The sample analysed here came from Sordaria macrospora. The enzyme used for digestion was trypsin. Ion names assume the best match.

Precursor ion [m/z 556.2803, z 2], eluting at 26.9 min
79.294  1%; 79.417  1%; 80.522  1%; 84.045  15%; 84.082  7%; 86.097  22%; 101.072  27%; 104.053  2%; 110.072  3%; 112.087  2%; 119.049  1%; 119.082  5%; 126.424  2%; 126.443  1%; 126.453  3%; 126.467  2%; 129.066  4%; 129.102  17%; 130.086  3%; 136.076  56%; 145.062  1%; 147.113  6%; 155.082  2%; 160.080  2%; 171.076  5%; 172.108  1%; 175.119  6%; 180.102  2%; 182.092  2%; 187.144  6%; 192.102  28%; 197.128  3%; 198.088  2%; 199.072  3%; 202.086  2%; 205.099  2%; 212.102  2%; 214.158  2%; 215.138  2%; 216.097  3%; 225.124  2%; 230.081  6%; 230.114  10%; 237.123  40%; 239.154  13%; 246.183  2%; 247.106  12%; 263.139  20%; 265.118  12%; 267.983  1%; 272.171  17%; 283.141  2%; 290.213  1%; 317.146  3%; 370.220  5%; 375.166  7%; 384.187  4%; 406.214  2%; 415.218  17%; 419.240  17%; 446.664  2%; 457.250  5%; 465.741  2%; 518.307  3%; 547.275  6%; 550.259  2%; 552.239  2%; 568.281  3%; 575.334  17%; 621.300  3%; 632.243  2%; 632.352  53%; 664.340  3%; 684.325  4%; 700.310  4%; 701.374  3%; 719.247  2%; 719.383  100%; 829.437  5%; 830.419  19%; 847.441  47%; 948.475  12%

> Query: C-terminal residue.
Phenylalanine (F)

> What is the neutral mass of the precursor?
Mass (neutral) 1110.546 Da, computed as (m/z − 1.00728) × 2.

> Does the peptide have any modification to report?
Negative.

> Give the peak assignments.
263.139 y2; 419.240 y3; 518.307 y4; 575.334 y5; 632.352 y6; 719.383 y7; 847.441 y8; 265.118 b2; 701.374 y7-H2O; 829.437 y8-H2O; 830.419 y8-NH3; 415.218 y8-H2O²⁺; 465.741 y9-H2O²⁺; 247.106 b2-H2O; 375.166 b3-H2O; 237.123 a2; 547.275 parent-H2O²⁺; 145.062 internal SG; 198.088 internal QS-H2O; 212.102 internal TQ-H2O; 216.097 internal QS; 230.114 internal TQ; 317.146 internal TQS; 370.220 internal GGVR; 84.045 imm(Q-NH3); 101.072 imm(Q); 112.087 imm(R-NH3); 136.076 imm(Y)

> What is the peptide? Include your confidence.
YTQSGGVRPF
Conf.: high

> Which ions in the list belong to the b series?
b2.

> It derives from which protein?
Proteasome component PRE6 (SMACR_02203, A0A8S8ZSW6), residues 69 to 78.

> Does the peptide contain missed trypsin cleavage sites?
None.

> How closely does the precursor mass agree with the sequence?
With a calculated m/z of 556.2802, the error comes to +0.2 ppm.